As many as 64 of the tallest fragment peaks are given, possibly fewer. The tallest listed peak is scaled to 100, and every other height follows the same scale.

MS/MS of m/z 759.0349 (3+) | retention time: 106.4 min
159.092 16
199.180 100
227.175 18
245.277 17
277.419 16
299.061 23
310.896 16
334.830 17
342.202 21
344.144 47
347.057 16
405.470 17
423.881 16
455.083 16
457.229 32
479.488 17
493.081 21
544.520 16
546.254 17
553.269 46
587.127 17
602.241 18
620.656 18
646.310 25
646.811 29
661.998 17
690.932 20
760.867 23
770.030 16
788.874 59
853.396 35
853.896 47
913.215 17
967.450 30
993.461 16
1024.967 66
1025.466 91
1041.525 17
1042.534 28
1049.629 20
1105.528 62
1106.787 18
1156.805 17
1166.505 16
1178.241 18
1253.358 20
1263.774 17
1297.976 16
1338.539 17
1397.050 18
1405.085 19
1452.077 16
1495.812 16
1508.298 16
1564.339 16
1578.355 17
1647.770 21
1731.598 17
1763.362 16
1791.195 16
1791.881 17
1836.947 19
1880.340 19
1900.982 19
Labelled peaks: 1105.528 [y9], 553.269 [y9++], 646.310 [y10++], 788.874 [y13++], 853.396 [y14++], 967.450 [y16++], 1024.967 [y17++], 227.175 [b2], 342.202 [b3], 457.229 [b4], 1041.525 [y9-CH4SO], 199.180 [a2], 344.144 [internal LDD], 159.092 [Imm-W], 646.811 [y10++ 13C], 853.896 [y14++ 13C], 1025.466 [y17++ 13C]
Best hit: LLDDLEGLDWPDSIKDM(+15.99)QR, 90%
Molecular formula: C98H155N25O35S; Calculated mass: 2274.0838 Da; Error: -0.4 ppm; Intensity explained: 47%; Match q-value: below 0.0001; Species: Chlamydomonas reinhardtii; Precursor neutral mass: 2274.083 Da; Order not shown by the fragments: G7-D9, P11-R19

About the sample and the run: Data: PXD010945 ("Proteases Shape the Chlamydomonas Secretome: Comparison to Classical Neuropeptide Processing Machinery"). This one is from Chlamydomonas reinhardtii. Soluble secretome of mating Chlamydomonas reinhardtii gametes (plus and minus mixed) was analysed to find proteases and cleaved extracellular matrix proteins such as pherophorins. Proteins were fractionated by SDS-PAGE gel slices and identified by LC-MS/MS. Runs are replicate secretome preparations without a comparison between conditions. Conditions of this sample: material: soluble secretome of mating gametes; extract: SDS-PAGE gel slice, tryptic digest. For digestion, trypsin was used. The experiment used Orbitrap Fusion as its mass spectrometer.